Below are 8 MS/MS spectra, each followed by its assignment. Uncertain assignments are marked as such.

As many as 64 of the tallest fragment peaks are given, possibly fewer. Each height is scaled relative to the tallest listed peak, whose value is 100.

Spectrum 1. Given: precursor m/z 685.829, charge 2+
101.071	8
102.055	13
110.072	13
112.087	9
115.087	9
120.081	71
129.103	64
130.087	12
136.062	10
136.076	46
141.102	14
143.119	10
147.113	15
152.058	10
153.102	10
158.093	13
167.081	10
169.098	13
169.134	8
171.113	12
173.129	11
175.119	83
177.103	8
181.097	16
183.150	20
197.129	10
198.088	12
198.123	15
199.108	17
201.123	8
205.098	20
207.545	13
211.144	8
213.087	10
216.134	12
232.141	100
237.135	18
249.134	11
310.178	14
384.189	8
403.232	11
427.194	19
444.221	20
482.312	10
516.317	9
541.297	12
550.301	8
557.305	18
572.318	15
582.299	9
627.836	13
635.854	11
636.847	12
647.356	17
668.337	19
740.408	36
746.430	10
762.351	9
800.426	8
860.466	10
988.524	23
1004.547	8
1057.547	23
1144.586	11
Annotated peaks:
  175.119 y1 +R
  403.232 y3 +ID
  516.317 y4 +I
  647.356 y5 +M
  746.430 y6 +V
  860.466 y7 +N
  988.524 y8 +Q
  216.134 b2 +KS
  158.093 y1-NH3
  1057.547 y9-H3PO4
  1144.586 y10-H3PO4
  198.123 b2-H2O
  199.108 b2-NH3
  636.847 precursor-H3PO4++
  101.071 imm(Q)
  112.087 imm(R-NH3)
Top hit: KSS[+79.9663]QNVMIIDR - confident
Modifications: phosphorylation on S3
Explained intensity: 25%
Cleavages seen: 8 of 10
Protein's organism: Neurospora crassa

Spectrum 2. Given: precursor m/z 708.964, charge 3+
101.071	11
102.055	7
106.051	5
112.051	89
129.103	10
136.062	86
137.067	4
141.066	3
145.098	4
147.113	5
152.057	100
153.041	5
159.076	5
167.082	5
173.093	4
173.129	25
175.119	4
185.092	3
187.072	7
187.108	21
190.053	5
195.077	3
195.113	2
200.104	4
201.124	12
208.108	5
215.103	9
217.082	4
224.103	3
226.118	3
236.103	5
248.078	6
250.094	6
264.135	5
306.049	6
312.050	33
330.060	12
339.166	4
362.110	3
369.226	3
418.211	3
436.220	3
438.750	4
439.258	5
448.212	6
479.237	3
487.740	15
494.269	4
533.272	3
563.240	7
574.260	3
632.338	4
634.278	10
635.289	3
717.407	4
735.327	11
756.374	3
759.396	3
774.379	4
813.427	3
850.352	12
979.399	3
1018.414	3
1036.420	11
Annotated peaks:
  106.051 y1 +S
  448.212 y4 +RGE
  563.240 y5 +D
  634.278 y6 +A
  735.327 y7 +T
  850.352 y8 +D
  979.399 y9 +E
  1036.420 y10 +G
  201.124 b2 +TV
  217.082 y2-H2O
  1018.414 y10-H2O
  173.129 a2
  101.071 imm(Q)
  102.055 imm(E)
Top hit: TVSS[+79.9663]PPPGSAQGEDTADRGES - tentative / TVS[+79.9663]SPPPGSAQGEDTADRGES - doubtful / TVSSPPPGS[+79.9663]AQGEDTADRGES - doubtful
Same sequence; the site is what is uncertain.
Protein's organism: Neurospora crassa

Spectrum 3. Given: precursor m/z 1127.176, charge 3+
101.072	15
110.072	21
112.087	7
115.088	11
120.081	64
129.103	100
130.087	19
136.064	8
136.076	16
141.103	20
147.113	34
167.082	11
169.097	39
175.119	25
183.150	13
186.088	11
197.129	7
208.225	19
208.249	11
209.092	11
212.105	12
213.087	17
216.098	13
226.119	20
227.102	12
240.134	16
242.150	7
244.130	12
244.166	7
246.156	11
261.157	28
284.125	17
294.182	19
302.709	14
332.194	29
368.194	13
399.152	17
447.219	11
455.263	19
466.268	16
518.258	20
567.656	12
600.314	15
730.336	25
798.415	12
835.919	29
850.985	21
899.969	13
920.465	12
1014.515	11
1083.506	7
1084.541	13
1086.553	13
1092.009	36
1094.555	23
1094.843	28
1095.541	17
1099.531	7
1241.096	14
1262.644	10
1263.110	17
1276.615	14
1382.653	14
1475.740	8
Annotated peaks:
  147.113 y1 +K
  261.157 y2 +N
  332.194 y3 +A
  447.219 y4 +D
  518.258 y5 +A
  730.336 y7 +PD
  1099.531 y11
  920.465 b8
  1083.506 b18++
  129.103 y1-H2O
  130.087 y1-NH3
  244.130 y2-NH3
  1086.553 b10-H3PO4
  835.919 b15-H3PO4++
  1092.009 b19-H3PO4++
  1241.096 b22-H3PO4++
  1276.615 b23-H3PO4++
  1382.653 b25-H3PO4++
  284.125 internal APD
  399.152 internal PDAD
  101.072 imm(Q)
  112.087 imm(R-NH3)
  120.081 imm(F)
  136.076 imm(Y)
Top hit: FSSQLSNRPS[+79.9663]AERLDYFSDAINAPDADANK - tentative / FSS[+79.9663]QLSNRPSAERLDYFSDAINAPDADANK - doubtful / FS[+79.9663]SQLSNRPSAERLDYFSDAINAPDADANK - doubtful / FSSQLS[+79.9663]NRPSAERLDYFSDAINAPDADANK - doubtful
Same sequence; the site is what is uncertain.
Protein's organism: Neurospora crassa

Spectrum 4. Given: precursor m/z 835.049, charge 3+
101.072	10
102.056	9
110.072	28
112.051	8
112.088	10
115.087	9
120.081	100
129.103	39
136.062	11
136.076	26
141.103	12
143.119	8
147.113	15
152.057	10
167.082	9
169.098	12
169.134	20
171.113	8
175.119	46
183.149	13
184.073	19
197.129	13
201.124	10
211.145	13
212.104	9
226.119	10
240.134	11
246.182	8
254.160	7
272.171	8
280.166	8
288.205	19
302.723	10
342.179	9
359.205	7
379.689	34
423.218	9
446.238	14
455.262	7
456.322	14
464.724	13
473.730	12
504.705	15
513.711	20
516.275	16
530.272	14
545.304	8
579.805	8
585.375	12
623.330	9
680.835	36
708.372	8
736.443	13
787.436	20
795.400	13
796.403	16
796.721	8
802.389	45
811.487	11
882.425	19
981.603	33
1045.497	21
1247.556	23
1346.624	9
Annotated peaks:
  175.119 y1 +R
  359.205 y3 +PS
  446.238 y4 +S
  545.304 y5 +V
  708.372 y6 +Y
  795.400 y7 +S
  882.425 y8 +S
  1045.497 y9 +Y
  1247.556 y11 +SD
  1346.624 y12 +V
  342.179 y3-NH3
  379.689 b6-H3PO4++
  473.730 b8-H3PO4++
  513.711 b8-H2O++
  530.272 b9-H3PO4++
  579.805 b10-H3PO4++
  680.835 b12-H3PO4++
  802.389 precursor-H3PO4+++
  112.088 imm(R-NH3)
  120.081 imm(F)
  136.076 imm(Y)
Top hit: RNS[+79.9663]RFDSTIVSDYSSYVSPSR - fairly confident
Modifications: phosphorylation on S3
Explained intensity: 46%
Cleavages seen: 10 of 20
Protein's organism: Neurospora crassa

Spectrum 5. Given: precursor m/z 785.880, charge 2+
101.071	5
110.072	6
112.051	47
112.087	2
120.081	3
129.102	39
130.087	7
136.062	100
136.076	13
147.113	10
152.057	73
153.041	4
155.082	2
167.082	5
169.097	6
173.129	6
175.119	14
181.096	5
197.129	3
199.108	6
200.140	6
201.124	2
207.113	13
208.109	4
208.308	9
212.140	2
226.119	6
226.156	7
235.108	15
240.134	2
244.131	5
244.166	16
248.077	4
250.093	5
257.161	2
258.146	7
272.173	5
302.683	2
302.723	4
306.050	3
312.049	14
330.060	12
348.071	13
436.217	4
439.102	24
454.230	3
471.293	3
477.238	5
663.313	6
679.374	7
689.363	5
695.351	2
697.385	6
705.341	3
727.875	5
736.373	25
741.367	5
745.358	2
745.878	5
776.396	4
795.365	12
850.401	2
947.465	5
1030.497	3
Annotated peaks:
  147.113 y1 +K
  244.166 y2 +P
  795.365 y7
  235.108 b2 +YA
  663.313 b6
  776.396 b7 +I
  129.102 y1-H2O
  130.087 y1-NH3
  226.156 y2-H2O
  697.385 y7-H3PO4
  207.113 a2
  136.076 imm(Y)
Top hit: YAADKNIPVSST[+79.9663]PK - doubtful / YAADKNIPVS[+79.9663]STPK - doubtful / YAADKNIPVSS[+79.9663]TPK - doubtful
Same sequence; the site is what is uncertain.
Protein's organism: Neurospora crassa

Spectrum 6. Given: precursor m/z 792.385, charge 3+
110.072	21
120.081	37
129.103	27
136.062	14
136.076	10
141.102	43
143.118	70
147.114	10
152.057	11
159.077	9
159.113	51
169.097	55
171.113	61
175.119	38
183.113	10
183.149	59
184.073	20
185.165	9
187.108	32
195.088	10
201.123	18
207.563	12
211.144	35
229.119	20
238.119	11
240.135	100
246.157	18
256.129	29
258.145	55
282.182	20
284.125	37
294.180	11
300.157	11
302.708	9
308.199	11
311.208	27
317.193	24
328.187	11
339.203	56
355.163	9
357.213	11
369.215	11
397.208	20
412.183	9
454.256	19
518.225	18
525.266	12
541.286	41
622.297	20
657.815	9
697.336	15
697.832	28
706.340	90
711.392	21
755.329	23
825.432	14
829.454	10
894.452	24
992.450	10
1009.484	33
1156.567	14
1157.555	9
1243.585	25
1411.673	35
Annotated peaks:
  175.119 y1 +R
  246.157 y2 +A
  317.193 y3 +A
  454.256 y4 +H
  541.286 y5 +S
  711.392 y7 +GI
  825.432 y8 +N
  755.329 y14++
  171.113 b2 +GL
  258.145 b3 +S
  357.213 b4 +V
  894.452 y9-H3PO4
  1009.484 y10-H3PO4
  1243.585 y12-H3PO4
  622.297 y12-H3PO4++
  657.815 y13-H3PO4++
  1411.673 y14-H3PO4
  706.340 y14-H3PO4++
  240.135 b3-H2O
  339.203 b4-H2O
  143.118 a2
  141.102 internal AP-CO
  159.077 internal AS
  159.113 internal SV-CO
  169.097 internal AP
  183.113 internal LS-H2O
  183.149 internal PL-CO
  187.108 internal SV
  201.123 internal LS
  211.144 internal PL
  229.119 internal LD
  238.119 internal PAS-H2O
  256.129 internal PAS
  282.182 internal APL
  284.125 internal DAP
  300.157 internal LDA
  308.199 internal PLP
  328.187 internal VLD
  369.215 internal LPAS
  397.208 internal LDAP
  518.225 internal PASFD
  110.072 imm(H)
  120.081 imm(F)
Top hit: GLSVLDAPLPASFDS[+79.9663]NGISHAAR - confident
Modifications: phosphorylation on S15
Explained intensity: 83%
Cleavages seen: 11 of 22
Protein's organism: Neurospora crassa

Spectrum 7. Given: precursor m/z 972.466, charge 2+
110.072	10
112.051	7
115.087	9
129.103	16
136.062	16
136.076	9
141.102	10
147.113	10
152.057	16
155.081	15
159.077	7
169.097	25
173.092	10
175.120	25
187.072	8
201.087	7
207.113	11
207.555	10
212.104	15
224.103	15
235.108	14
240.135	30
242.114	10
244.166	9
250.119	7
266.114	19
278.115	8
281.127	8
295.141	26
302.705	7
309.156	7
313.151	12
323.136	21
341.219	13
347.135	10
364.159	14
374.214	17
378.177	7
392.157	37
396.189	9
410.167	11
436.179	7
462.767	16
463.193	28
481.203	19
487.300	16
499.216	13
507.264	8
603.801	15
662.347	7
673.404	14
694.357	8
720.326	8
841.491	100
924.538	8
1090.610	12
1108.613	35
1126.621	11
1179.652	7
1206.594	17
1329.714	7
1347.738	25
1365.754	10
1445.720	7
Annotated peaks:
  175.120 y1 +R
  374.214 y3 +AQ
  487.300 y4 +I
  673.404 y6 +SV
  841.491 y8 +PA
  1206.594 y11 +PST[+79.9663]
  603.801 y11++
  1445.720 y14 +PAA
  187.072 b2 +EG
  499.216 b6
  924.538 y9-H3PO4
  1108.613 y11-H3PO4
  1179.652 y12-H3PO4
  1347.738 y14-H3PO4
  266.114 b3-H2O
  323.136 b4-H2O
  410.167 b5-H2O
  481.203 b6-H2O
  159.077 a2
  141.102 internal AP-CO
  155.081 internal GP
  169.097 internal AP
  212.104 internal GPG
  224.103 internal PGS-H2O
  240.135 internal APA
  242.114 internal PGS
  313.151 internal PGSA
Top hit: EGPGSAPAAPST[+79.9663]PASVIAQR - fairly confident / EGPGSAPAAPS[+79.9663]TPASVIAQR - doubtful
Same sequence; the site is what is uncertain.
Modifications: phosphorylation on T12
Explained intensity: 55%
Cleavages seen: 8 of 19
Protein's organism: Neurospora crassa

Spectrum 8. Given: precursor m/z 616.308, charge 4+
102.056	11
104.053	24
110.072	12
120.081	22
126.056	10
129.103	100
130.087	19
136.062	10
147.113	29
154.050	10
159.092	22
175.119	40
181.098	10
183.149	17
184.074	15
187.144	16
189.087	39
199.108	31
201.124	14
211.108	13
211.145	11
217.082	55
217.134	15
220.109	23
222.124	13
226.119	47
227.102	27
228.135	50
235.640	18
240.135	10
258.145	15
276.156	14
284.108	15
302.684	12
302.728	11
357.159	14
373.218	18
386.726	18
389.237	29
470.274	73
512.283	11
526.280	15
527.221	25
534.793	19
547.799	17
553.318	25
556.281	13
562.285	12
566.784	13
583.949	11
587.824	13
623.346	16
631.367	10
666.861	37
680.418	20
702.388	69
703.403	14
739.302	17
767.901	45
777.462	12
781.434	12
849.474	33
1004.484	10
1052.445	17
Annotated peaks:
  175.119 y1 +R
  373.218 y3 +PT
  470.274 y4 +P
  235.640 y4++
  680.418 y6 +PL
  777.462 y7 +P
  389.237 y7++
  547.799 b10-H3PO4++
  181.098 a2
  110.072 imm(H)
Top hit: [-17.0265]-QPKPQGHLRS[+79.9663]PKST[+79.9663]PPLPPTR - tentative / [-17.0265]-QPKPQGHLRS[+79.9663]PKS[+79.9663]TPPLPPTR - doubtful
Same sequence; the site is what is uncertain.
Protein's organism: Neurospora crassa

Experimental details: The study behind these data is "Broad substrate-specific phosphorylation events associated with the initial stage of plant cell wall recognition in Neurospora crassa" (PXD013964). Sample: Neurospora crassa. The digestion used trypsin. Note that the instrument was Q Exactive.